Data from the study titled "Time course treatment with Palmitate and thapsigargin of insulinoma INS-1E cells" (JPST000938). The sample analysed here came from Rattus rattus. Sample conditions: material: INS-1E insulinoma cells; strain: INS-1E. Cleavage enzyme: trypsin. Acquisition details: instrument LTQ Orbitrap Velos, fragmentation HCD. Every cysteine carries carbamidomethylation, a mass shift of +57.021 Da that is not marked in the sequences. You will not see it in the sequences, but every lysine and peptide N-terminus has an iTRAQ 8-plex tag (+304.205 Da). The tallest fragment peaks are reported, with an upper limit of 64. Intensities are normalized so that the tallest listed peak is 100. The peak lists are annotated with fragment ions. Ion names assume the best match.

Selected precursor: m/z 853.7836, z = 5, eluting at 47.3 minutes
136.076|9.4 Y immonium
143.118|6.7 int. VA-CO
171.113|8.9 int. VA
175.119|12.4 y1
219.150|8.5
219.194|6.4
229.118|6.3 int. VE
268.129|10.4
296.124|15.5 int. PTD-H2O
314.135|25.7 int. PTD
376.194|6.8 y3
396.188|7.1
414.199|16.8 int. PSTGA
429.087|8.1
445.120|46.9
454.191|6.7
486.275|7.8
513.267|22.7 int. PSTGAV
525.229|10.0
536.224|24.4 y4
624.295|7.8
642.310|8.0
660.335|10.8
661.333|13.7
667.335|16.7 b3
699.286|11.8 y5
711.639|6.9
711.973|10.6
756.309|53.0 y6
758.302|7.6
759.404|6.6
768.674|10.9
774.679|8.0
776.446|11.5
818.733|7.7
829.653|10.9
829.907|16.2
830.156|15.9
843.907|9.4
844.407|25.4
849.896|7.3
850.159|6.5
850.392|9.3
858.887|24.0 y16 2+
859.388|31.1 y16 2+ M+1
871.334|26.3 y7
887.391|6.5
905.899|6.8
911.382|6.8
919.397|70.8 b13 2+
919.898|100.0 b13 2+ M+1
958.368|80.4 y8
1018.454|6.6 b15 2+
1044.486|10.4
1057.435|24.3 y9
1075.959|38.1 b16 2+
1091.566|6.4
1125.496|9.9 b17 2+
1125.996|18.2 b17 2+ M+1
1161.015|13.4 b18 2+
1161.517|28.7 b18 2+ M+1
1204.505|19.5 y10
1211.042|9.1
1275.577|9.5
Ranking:
1. SM(+15.99)QPGSDQNHFCQPTDVAVEPSTGAVFVSDGYCNSR [strong]
Mods: oxidation on M2; Molecular formula: C171[13C]7H270N51[15N]O64S3; Precursor mass error: -0.5 ppm; Bond coverage: 16 of 35; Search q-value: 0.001; Protein match: Peptidylglycine alpha-amidating monooxygenase (Pam, P14925); Location: 623-658; Measured neutral mass: 4263.882 Da